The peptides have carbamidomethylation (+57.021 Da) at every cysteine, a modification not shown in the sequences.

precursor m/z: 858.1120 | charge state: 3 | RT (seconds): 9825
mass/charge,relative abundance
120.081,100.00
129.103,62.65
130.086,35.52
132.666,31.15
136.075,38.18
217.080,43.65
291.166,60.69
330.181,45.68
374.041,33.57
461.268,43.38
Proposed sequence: FSIIHGPFSNIEHYINELGLSGK
Confidence: possible, 60%
Marked peaks:
- y3 +SGK, 291.166
- b4, 461.268
- y1-H2O, 129.103
- y1-NH3, 130.086
- b3-H2O, 330.181
- immonium F, 120.081
- immonium Y, 136.075

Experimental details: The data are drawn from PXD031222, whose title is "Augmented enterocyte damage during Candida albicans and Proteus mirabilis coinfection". Species listed for the study: Candida albicans and Proteus mirabilis HI4320. Sample conditions: strain: HI4320; medium: KBM cell culture medium; treatment: none (unconditioned medium); time: 5 h. The enzyme used for digestion was trypsin. The mass spectrometer used for acquisition was Q Exactive HF.